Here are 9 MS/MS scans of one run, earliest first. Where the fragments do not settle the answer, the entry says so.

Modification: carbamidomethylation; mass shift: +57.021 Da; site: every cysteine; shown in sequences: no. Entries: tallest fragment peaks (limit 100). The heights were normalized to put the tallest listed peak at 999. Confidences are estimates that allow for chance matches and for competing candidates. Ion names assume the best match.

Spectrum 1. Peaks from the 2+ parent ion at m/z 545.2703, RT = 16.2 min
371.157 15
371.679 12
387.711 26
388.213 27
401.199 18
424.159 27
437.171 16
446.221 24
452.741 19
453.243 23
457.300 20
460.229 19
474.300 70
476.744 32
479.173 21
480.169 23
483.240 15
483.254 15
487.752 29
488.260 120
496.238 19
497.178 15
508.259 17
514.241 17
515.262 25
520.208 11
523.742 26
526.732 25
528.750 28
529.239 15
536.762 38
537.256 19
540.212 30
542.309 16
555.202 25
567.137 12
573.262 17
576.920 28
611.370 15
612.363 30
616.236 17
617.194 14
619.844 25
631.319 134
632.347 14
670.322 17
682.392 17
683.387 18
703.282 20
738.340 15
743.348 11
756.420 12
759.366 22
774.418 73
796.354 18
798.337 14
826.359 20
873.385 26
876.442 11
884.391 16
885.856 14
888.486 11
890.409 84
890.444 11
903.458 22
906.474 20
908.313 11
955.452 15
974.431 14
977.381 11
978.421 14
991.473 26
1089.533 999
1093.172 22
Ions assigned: 474.300 is y(4)+, 774.418 is y(6)+, 387.711 is y(6)++, 903.458 is y(7)+, 487.752 is y(8)++, 479.173 is b(4)+, 616.236 is b(5)+, 756.420 is y(6)-H2O+, 798.337 is b(7)-H2O+
First choice: DAEYHSIVR
Certainty: 85%
Close rivals: another sequence or form (15%)
Error: +0.9 ppm; Intensity explained: 10%

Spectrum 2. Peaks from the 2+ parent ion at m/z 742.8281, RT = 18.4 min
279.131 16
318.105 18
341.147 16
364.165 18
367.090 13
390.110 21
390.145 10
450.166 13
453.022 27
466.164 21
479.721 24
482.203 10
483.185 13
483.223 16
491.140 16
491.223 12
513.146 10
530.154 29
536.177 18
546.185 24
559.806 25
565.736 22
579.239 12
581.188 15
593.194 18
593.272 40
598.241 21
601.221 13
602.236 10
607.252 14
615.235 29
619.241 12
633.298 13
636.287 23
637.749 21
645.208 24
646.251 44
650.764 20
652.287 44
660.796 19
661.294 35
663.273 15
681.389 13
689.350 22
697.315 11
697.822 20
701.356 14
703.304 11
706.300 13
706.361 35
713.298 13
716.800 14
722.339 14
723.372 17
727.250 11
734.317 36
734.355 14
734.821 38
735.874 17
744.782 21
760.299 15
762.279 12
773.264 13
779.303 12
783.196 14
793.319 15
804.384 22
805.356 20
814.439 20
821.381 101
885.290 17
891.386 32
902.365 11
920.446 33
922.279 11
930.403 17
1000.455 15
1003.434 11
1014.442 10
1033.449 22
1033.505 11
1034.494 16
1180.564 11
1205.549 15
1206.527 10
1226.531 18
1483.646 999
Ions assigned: 364.165 is y(3)+, 593.272 is y(6)+, 706.361 is y(7)+, 821.381 is y(8)+, 920.446 is y(9)+, 1034.494 is y(10)+, 1205.549 is y(12)+, 660.796 is y(13)++, 450.166 is b(4)+, 663.273 is b(6)+, 891.386 is b(8)+, 652.287 is y(13)-NH3++, 318.105 is b(3)-H2O+, 646.251 is b(6)-NH3+, 930.403 is b(9)-H2O+, 1483.646 is precursor+, 661.294 is y(13)++ isotope
First choice: YN[Deamidated]GNNVDLGTACGK picked at isotope +1
Certainty: 80%
Close rivals: YNGN[Deamidated]NVDLGTACGK picked at isotope +1 (10%)

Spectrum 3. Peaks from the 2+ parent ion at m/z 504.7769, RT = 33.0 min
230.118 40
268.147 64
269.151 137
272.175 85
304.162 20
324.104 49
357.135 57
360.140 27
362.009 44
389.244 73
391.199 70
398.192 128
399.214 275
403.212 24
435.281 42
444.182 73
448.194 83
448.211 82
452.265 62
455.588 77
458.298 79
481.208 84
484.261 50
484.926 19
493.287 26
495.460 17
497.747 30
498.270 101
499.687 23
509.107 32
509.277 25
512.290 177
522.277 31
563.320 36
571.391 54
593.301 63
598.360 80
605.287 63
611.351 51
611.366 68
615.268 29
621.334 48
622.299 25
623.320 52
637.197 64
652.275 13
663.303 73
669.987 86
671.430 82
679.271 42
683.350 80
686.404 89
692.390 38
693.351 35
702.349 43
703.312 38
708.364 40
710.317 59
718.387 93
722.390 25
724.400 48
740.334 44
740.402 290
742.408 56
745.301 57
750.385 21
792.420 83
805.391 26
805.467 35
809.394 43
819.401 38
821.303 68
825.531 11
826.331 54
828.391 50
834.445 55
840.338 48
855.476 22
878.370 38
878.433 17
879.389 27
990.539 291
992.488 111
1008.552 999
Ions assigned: 399.214 is y(3)+, 512.290 is y(4)+, 611.366 is y(5)+, 740.402 is y(6)+, 269.151 is b(2)+, 398.192 is b(3)+, 834.445 is b(7)+, 722.390 is y(6)-H2O+, 1008.552 is precursor+
First choice: [Delta:H(2)C(2)]-ELEVIHSR
Certainty: 80%
Close rivals: another sequence or form (20%)

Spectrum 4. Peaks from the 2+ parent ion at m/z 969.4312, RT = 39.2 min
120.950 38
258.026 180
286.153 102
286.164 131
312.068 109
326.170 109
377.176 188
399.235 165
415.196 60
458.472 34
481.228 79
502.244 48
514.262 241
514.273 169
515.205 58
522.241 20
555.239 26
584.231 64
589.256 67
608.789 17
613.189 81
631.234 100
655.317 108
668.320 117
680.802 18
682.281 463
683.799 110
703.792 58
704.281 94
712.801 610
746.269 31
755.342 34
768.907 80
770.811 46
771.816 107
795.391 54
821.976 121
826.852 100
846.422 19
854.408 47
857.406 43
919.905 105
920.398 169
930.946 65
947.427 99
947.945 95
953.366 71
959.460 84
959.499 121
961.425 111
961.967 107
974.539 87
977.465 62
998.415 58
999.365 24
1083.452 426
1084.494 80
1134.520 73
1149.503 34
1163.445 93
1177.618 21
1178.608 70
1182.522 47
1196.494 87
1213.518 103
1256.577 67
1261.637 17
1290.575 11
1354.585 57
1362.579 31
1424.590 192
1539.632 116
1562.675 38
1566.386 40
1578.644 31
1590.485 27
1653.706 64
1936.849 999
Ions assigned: 377.176 is y(3)+, 682.281 is y(6)+, 1213.518 is y(11)+, 1424.590 is y(13)+, 712.801 is y(13)++, 1539.632 is y(14)+, 826.852 is y(15)++, 919.905 is y(16)++, 286.153 is b(2)+, 399.235 is b(3)+, 514.262 is b(4)+, 854.408 is b(7)+, 1256.577 is b(11)+, 1149.503 is y(11)-CH4SO+, 1196.494 is y(11)-NH3+, 680.802 is y(13)-CH4SO++, 703.792 is y(13)-H2O++, 704.281 is y(13)-NH3++, 326.170 is int. LDP, 415.196 is int. WLD, 515.205 is int. PNESS
First choice: VWLDPNESSDISM[Oxidation]AN[Deamidated]SR
Certainty: 90%
Error: +0.3 ppm; Intensity explained: 36%

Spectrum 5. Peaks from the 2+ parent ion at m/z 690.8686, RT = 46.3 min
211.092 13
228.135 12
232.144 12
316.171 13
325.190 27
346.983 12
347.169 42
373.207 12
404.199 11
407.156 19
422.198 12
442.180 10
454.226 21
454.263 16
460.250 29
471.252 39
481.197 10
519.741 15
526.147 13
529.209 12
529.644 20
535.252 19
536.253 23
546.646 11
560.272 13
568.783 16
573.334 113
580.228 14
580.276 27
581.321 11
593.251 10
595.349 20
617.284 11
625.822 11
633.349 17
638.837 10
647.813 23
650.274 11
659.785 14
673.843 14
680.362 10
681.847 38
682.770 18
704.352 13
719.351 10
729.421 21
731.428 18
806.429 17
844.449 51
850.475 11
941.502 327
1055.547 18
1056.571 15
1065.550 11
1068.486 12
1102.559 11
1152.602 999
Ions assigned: 232.144 is y(2)+, 347.169 is y(3)+, 460.250 is y(4)+, 573.334 is y(5)+, 729.421 is y(7)+, 844.449 is y(8)+, 941.502 is y(9)+, 471.252 is y(9)++, 1055.547 is y(10)+, 1152.602 is y(11)+, 633.349 is y(12)++, 228.135 is b(2)+, 325.190 is b(3)+, 422.198 is b(4)-NH3+, 681.847 is precursor-NH3++, 580.276 is int. PNPDGV
First choice: NLPNPDGVLIN[Deamidated]GR picked at isotope +1
Certainty: 90%
Intensity explained: 76%

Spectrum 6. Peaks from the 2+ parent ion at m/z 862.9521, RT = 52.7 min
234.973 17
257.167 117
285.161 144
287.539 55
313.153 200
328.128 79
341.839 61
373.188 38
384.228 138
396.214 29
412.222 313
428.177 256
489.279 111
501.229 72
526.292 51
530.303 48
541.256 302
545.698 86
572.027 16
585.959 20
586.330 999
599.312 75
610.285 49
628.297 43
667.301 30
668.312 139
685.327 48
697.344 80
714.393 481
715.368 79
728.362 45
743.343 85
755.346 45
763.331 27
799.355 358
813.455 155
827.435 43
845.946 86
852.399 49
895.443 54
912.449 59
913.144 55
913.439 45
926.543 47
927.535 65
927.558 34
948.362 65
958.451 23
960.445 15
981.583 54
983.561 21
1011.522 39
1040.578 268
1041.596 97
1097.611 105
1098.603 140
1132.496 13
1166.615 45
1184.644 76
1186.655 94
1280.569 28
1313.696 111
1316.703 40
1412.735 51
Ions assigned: no assignments
First choice: not identified

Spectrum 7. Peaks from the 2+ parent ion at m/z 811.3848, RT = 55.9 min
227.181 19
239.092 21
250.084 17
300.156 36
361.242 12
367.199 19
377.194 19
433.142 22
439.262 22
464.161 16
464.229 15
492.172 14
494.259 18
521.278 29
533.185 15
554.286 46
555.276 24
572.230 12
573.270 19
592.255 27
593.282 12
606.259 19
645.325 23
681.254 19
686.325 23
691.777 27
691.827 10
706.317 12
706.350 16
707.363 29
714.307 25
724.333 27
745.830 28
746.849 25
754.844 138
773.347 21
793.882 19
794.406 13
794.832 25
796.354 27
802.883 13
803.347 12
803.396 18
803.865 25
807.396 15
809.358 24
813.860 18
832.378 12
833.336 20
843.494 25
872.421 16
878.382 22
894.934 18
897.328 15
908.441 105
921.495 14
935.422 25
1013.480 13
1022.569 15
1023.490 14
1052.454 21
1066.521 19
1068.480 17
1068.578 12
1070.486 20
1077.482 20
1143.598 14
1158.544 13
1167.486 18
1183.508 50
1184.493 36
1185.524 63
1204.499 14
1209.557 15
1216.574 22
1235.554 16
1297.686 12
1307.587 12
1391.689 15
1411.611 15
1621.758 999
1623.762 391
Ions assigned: 377.194 is y(3)+, 464.229 is y(4)+, 593.282 is y(5)+, 706.350 is y(6)+, 807.396 is y(7)+, 908.441 is y(8)+, 1068.480 is y(9)+, 1183.508 is y(10)+, 592.255 is y(10)++, 1411.611 is y(12)+, 706.317 is y(12)++, 754.844 is y(13)++, 439.262 is b(4)+, 554.286 is b(5)+, 714.307 is b(6)+, 1158.544 is b(10)+, 745.830 is y(13)-H2O++, 802.883 is precursor-NH3++, 1621.758 is precursor+
First choice: LPDLN[Deamidated]CTTIESAMR
Certainty: 99%
Error: +3.9 ppm; Intensity explained: 49%

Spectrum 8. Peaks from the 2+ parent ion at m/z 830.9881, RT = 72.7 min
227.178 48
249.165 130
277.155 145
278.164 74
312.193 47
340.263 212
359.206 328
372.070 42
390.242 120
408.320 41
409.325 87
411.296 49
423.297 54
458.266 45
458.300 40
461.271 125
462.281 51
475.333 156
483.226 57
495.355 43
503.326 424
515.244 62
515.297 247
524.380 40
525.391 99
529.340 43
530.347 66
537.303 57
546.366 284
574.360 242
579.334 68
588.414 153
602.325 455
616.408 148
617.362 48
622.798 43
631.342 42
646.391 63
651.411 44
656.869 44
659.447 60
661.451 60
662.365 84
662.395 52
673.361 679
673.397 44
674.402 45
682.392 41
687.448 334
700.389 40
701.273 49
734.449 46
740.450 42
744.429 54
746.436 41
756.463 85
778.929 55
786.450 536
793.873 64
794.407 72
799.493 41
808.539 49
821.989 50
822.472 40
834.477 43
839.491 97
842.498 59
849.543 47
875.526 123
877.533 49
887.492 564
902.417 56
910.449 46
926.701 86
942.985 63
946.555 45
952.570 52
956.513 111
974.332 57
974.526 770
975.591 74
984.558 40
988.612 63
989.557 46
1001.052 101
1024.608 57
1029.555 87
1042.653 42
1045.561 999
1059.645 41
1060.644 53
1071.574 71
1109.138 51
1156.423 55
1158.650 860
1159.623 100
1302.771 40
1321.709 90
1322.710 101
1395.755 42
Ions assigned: no assignments
First choice: not identified

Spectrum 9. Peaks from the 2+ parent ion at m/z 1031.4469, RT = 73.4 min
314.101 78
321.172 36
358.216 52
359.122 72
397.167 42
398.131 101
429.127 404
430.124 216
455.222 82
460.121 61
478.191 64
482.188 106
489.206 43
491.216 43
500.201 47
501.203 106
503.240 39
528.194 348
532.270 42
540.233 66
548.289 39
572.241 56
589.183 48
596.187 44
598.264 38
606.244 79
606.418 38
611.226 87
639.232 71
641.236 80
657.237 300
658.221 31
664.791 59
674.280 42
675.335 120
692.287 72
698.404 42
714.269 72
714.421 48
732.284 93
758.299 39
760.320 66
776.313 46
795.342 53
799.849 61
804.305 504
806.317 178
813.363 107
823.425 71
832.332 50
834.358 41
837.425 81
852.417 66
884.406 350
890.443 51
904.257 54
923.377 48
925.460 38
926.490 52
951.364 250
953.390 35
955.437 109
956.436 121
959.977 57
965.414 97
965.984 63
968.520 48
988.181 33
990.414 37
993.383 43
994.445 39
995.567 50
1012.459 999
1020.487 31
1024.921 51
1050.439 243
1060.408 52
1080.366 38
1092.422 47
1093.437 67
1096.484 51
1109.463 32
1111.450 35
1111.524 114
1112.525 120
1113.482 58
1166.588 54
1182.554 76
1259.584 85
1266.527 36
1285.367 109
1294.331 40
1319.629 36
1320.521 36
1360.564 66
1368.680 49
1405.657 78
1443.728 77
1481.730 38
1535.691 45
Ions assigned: 321.172 is y(3)+, 813.363 is y(7)+, 884.406 is y(8)+, 955.437 is y(9)+, 1012.459 is y(10)+, 1111.524 is y(11)+, 1405.657 is y(13)+, 314.101 is b(3)+, 429.127 is b(4)+, 528.194 is b(5)+, 657.237 is b(6)+, 804.305 is b(7)+, 951.364 is b(8)+, 1050.439 is b(9)+, 795.342 is y(7)-H2O+, 994.445 is y(10)-H2O+, 639.232 is b(6)-H2O+, 500.201 is a(5)+, 776.313 is a(7)+, 923.377 is a(8)+, 491.216 is int. DVEF, 956.436 is y(9)+ isotope, 1112.525 is y(11)+ isotope
First choice: [Delta:H(2)C(2)]-DGDDVEFFVGAASEEFSSK
Certainty: 90%
Error: -2.8 ppm; Intensity explained: 49%

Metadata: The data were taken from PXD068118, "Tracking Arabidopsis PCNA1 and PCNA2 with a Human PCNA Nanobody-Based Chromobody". This sample is of Arabidopsis thaliana origin. The study tests whether a human PCNA nanobody-based chromobody can track the two Arabidopsis PCNA isoforms, and whether AtPCNA1 and AtPCNA2 form a complex. Flower buds from plants expressing PCNA1-TagRFP and from wild-type Col-0 controls were cross-linked and immunoprecipitated with RFP-Trap beads, and the co-purified proteins were identified by mass spectrometry. Buds cross-linked with formaldehyde, nuclear extract sonicated, RFP-Trap magnetic agarose immunoprecipitation, Laemmli elution, methanol precipitation, DTT/iodoacetamide, trypsin digestion; nanoElute 2 with Aurora 25 cm C18 column, 70-min gradient, timsTOF Pro 2 DDA. Experimental condition: material: flower buds; genotype: pPCNA1-PCNA1-TagRFP expressing; treatment: pull-down with RFP-Trap; extract: formaldehyde cross-linked RFP-Trap immunoprecipitate. Digest: trypsin. Analysis was carried out on timsTOF Pro 2.